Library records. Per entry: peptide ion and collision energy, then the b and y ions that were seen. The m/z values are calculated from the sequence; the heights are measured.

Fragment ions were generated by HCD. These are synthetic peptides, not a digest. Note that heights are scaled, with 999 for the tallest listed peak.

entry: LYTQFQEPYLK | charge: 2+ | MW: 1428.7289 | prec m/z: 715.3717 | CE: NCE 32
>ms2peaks
147.113: 210 <y1>
260.197: 205 <y2>
277.155: 460 <b2>
325.181: 4 <y5^2>
378.202: 100 <b3>
423.260: 67 <y3>
462.745: 14 <y7^2>
506.261: 24 <b4>
520.313: 999 <y4>
526.774: 12 <y8^2>
577.298: 16 <y9^2>
649.356: 175 <y5>
653.329: 20 <b5>
658.830: 5 <y10^2>
777.414: 175 <y6>
781.388: 6 <b6>
910.430: 8 <b7>
924.483: 492 <y7>
1007.483: 20 <b8>
1052.541: 117 <y8>
1153.589: 347 <y9>
1170.547: 7 <b9>
1283.631: 3 <b10>
1316.652: 33 <y10>

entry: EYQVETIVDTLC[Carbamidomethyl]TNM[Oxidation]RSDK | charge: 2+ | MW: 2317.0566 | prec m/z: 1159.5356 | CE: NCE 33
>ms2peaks
147.113: 55 <y1>
293.113: 81 <b2>
421.172: 999 <b3>
520.240: 370 <b4>
649.283: 122 <b5>
728.332: 88 <y12^2>
750.330: 90 <b6>
835.398: 199 <y14^2>
863.415: 99 <b7>
867.399: 190 <y7>
899.919: 242 <y15^2>
949.453: 110 <y16^2>
962.483: 80 <b8>
1013.483: 66 <y17^2>
1027.430: 314 <y8>
1140.514: 185 <y9>
1241.561: 426 <y10>
1356.588: 475 <y11>
1455.657: 401 <y12>
1568.741: 74 <y13>

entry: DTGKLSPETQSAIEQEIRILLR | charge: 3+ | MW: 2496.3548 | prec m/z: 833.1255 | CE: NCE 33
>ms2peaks
175.119: 174 <y1>
217.082: 36 <b2>
288.203: 24 <y2>
392.282: 28 <y6^2>
402.198: 59 <b4>
515.282: 182 <b5>
520.832: 24 <y8^2>
602.314: 129 <b6>
720.930: 47 <y12^2>
784.960: 41 <y13^2>
835.483: 114 <y14^2>
900.005: 43 <y15^2>
948.531: 999 <y16^2>
992.047: 873 <y17^2>
1048.589: 560 <y18^2>
1112.637: 31 <y19^2>
1141.147: 49 <y20^2>

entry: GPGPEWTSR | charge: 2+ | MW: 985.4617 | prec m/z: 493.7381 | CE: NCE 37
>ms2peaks
155.081: 402 <b2>
175.119: 121 <y1>
212.103: 93 <b3>
262.151: 62 <y2>
363.199: 175 <y3>
388.190: 272 <y6^2>
416.701: 18 <y7^2>
438.198: 9 <b5>
465.227: 103 <y8^2>
549.278: 531 <y4>
678.321: 315 <y5>
775.373: 396 <y6>
832.395: 999 <y7>

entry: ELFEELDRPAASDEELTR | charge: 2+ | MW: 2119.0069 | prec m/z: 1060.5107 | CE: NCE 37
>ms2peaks
175.119: 563 <y1>
243.134: 426 <b2>
276.167: 113 <y2>
389.251: 319 <y3>
390.202: 125 <b3>
518.293: 269 <y4>
519.245: 100 <b4>
544.765: 19 <y10^2>
600.798: 37 <b10^2>
622.815: 999 <y11^2>
647.336: 769 <y5>
680.329: 29 <y12^2>
736.871: 149 <y13^2>
761.372: 22 <b6>
762.363: 69 <y6>
801.392: 166 <y14^2>
849.395: 108 <y7>
865.913: 24 <y15^2>
866.389: 14 <b15^2>
876.399: 27 <b7>
920.432: 110 <y8>
939.447: 31 <y16^2>
991.469: 92 <y9>
995.989: 85 <y17^2>
1032.500: 170 <b8>
1088.522: 779 <y10>
1200.589: 23 <b10>
1244.623: 26 <y11>
1271.627: 44 <b11>
1358.659: 18 <b12>
1359.650: 17 <y12>
1473.686: 270 <b13>
1602.728: 54 <b14>
1731.771: 78 <b15>
1844.855: 30 <b16>
1945.903: 24 <b17>

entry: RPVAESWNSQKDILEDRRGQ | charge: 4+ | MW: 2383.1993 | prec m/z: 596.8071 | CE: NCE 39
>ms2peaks
147.076: 612 <y1>
204.098: 23 <y2>
254.161: 110 <b2>
258.654: 447 <y4^2>
316.167: 367 <y5^2>
353.230: 191 <b3>
360.199: 104 <y3>
380.688: 32 <y6^2>
424.267: 331 <b4>
437.230: 109 <y7^2>
482.255: 70 <y12^3>
493.773: 619 <y8^2>
516.300: 419 <y4>
542.286: 40 <b14^3>
551.286: 463 <y9^2>
553.309: 681 <b5>
615.333: 495 <y10^2>
631.327: 93 <y5>
640.341: 999 <b6>
642.328: 60 <b11^2>
679.363: 194 <y11^2>
699.842: 72 <b12^2>
722.879: 416 <y12^2>
779.900: 218 <y13^2>
826.421: 261 <b7>
916.456: 35 <y15^2>
940.464: 117 <b8>
1027.496: 46 <b9>
1155.554: 35 <b10>

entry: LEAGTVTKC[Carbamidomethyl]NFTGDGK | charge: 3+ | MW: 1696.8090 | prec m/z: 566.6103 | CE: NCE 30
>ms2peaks
147.113: 56 <y1>
204.134: 256 <y2>
243.134: 423 <b2>
314.171: 49 <b3>
319.161: 64 <y3>
376.183: 88 <y4>
477.230: 105 <y5>
513.737: 51 <y9^2>
564.261: 151 <y10^2>
613.795: 88 <y11^2>
624.299: 62 <y6>
664.319: 86 <y12^2>
692.830: 272 <y13^2>
728.348: 999 <y14^2>
738.342: 58 <y7>
792.870: 265 <y15^2>
898.372: 176 <y8>
1026.467: 68 <y9>
1127.515: 138 <y10>
1226.583: 24 <y11>

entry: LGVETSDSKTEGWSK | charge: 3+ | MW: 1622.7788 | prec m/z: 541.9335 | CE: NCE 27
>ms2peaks
147.113: 52 <y1>
171.113: 96 <b2>
234.145: 28 <y2>
270.181: 61 <b3>
399.224: 26 <b4>
461.735: 104 <y8^2>
477.246: 20 <y4>
519.249: 25 <y9^2>
562.765: 67 <y10^2>
574.278: 32 <b11^2>
613.288: 260 <y11^2>
677.810: 438 <y12^2>
707.336: 67 <y6>
727.344: 287 <y13^2>
755.855: 999 <y14^2>

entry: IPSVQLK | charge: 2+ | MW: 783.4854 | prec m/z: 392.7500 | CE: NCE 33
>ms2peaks
147.113: 81 <y1>
211.144: 39 <b2>
244.166: 22 <y4^2>
260.197: 48 <y2>
336.208: 999 <y6^2>
388.255: 66 <y3>
487.324: 92 <y4>
525.303: 67 <b5>
574.356: 398 <y5>
671.409: 419 <y6>

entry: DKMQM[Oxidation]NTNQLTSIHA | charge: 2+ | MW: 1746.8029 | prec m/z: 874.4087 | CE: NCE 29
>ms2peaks
227.114: 999 <y2>
244.129: 181 <b2>
340.198: 114 <y3>
375.170: 99 <b3>
427.230: 183 <y4>
503.228: 65 <b4>
528.278: 178 <y5>
554.232: 81 <b9^2>
610.774: 94 <b10^2>
641.362: 114 <y6>
752.848: 67 <y13^2>
816.895: 58 <y14^2>
829.885: 169 <b14^2>
883.463: 113 <y8>
1098.554: 94 <y10>